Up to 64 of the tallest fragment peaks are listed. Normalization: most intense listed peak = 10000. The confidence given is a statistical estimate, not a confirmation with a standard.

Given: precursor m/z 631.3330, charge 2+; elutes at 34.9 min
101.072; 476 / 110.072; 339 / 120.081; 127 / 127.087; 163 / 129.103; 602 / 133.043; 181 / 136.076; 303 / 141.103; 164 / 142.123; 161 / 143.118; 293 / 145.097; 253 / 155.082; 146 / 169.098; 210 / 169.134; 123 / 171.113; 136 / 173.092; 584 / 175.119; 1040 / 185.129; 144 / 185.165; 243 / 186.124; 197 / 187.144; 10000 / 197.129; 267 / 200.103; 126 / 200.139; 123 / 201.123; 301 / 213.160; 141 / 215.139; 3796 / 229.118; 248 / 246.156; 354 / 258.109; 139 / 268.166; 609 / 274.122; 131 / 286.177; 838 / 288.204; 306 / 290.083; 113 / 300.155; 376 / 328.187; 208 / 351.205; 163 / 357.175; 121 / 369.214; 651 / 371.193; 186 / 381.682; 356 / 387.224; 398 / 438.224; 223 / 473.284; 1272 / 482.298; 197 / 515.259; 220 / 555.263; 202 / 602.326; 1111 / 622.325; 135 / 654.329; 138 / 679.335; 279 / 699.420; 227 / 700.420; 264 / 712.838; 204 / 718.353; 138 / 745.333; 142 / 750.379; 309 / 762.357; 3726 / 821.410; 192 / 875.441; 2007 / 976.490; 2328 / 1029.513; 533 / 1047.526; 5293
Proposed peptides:
* TIATLC(+57.02)EGQIR, 0.99
Modified residues: carbamidomethylation on C6 | Theoretical neutral mass: 1260.6496 Da | Precursor error: +1.4 ppm | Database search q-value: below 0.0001 | From protein: Heptaprenyl diphosphate synthase component II (HEPPP synthase subunit 2) (FRAAL1046, Q0RRV4) | Position in protein: 106-116 | Neutral mass: 1260.651 Da | Order taken from the database: T1-I2, G8-Q9
Matched peaks:
101.07 Imm-Q
133.04 Imm-C(cam)
145.10 int(AT-28)
155.08 int(AT-18)
173.09 int(AT)
175.12 y1
185.13 int(IA)
187.14 a2
197.13 b2-18
215.14 b2
268.17 b3-18
274.12 int(LC(+57.02))
286.18 b3
288.20 y2
290.08 int(C(+57.02)E)
369.21 b4-18
381.68 y6^2
387.22 b4
438.22 y7^2
473.28 y4
482.30 b5-18
515.26 y9-18^2
602.33 y5
622.33 precursor-18^2
745.33 y6-17
762.36 y6
875.44 y7
976.49 y8
1029.51 y9-18
1047.53 y9
Likely interfering peptide: LDAAVPAESDASIVHGDAR, charge 3, m/z 631.98; its peaks: b2 229.12, y2 246.16, b3 300.16, b4 371.19, y5 555.26, y6 654.33

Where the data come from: The sample derives from Frankia alni ACN14a. Recorded for this sample: strain: ACN14a. Proteolysis was carried out with trypsin. Analysis was carried out on Q Exactive.